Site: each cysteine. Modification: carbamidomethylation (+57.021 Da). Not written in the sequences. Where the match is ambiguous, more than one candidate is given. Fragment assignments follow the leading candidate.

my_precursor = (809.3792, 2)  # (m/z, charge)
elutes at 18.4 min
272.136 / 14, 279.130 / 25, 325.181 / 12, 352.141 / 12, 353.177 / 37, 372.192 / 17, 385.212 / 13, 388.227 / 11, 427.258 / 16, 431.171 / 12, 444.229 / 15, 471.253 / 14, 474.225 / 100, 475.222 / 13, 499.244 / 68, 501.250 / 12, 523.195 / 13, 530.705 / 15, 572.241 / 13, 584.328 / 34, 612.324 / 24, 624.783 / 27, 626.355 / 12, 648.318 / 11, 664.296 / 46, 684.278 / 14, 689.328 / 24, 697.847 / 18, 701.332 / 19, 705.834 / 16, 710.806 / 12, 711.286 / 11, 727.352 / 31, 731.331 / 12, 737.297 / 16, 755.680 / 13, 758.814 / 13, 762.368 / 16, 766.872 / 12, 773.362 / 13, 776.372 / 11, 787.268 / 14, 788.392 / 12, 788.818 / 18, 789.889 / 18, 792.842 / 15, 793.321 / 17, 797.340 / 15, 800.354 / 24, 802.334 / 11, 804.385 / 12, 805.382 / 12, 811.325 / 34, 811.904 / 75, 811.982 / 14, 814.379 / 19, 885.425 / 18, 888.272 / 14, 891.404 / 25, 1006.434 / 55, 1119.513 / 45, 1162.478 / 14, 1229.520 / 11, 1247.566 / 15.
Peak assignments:
y4	474.23
y8	804.39
y9	891.40
y10	1006.43
y11	1119.51
y12	1247.57
b5	499.24
b6	612.32
b7	727.35
b8	814.38
y2-H2O	272.14
b4-H2O	353.18
a5	471.25
a6	584.33
Leading candidate: SPSVQIDSGSSVPSDR, probable, 90%
Monoisotopic mass: 1616.7642 Da; Precursor error: -12.6 ppm; Bonds covered: 6 of 15; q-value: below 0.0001; Precursor neutral mass: 1616.744 Da

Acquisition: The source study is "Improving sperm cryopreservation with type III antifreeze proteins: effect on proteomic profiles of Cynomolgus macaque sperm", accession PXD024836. Digestion of the proteins employed trypsin. Note that the instrument was timsTOF Pro.